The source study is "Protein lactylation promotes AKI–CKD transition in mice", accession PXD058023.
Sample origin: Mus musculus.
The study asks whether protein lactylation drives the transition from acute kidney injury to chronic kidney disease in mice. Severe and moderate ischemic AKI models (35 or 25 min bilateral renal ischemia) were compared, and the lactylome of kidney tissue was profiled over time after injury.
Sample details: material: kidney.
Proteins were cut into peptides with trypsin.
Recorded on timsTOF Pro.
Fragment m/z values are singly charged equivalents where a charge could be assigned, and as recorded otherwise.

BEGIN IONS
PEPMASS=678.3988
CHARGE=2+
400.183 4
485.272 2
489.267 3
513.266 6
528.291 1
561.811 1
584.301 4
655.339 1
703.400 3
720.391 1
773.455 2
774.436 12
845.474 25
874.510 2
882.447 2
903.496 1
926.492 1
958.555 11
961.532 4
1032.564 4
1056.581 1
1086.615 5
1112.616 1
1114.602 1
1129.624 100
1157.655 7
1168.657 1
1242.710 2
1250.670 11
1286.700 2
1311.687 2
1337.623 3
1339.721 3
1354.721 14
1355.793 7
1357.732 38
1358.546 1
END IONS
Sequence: IIPASTGAAKAVGK(lac)
Match confidence: very weak, 25%
Alternatives: IIPASTGAAK(lac)AVGK - very weak, 15%
Positional isomers that this scan does not fully resolve.
Neutral mass: 1354.783 Da
Peaks accounted for, taking the likeliest candidate:
773.455	y8
874.510	y9
961.532	y10
1032.564	y11
1129.624	y12
1242.710	y13
1355.793	precursor